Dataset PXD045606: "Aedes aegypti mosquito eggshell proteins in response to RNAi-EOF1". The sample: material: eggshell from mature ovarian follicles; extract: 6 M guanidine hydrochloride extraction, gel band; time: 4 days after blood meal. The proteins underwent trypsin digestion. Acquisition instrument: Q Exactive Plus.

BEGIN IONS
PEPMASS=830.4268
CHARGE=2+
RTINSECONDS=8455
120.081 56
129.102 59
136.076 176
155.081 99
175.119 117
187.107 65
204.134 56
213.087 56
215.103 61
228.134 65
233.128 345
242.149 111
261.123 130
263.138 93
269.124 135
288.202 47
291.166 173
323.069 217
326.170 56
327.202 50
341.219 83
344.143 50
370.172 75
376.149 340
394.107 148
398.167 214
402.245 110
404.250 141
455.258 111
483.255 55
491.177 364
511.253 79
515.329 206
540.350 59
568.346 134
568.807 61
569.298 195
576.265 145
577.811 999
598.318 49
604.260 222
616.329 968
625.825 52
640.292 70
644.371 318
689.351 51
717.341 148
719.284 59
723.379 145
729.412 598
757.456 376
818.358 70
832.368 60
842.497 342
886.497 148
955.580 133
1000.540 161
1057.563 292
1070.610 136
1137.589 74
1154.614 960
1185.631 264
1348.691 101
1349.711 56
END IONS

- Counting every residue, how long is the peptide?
  Residue count: 15.

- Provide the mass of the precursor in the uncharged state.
  Neutral mass = 2 × (m/z − 1.00728) = 1658.839 Da.

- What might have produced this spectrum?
  VDPYDDLILPDLSGK - firm

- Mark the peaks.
  204.134 (y2) | 291.166 (y3) | 404.250 (y4) | 616.329 (y6) | 729.412 (y7) | 842.497 (y8) | 955.580 (y9) | 1070.610 (y10) | 1185.631 (y11) | 1348.691 (y12) | 723.379 (y13++) | 215.103 (b2) | 818.358 (b7) | 129.102 (y1-H2O) | 598.318 (y6-H2O) | 187.107 (a2) | 326.170 (int(LPD)) | 344.143 (int(DDL)) | 376.149 (int(DPY)) | 491.177 (int(DPYD)) | 604.260 (int(PYDDL)) | 717.341 (int(PYDDLI)) | 136.076 (immonium Y)

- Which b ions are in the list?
  b2 and b7.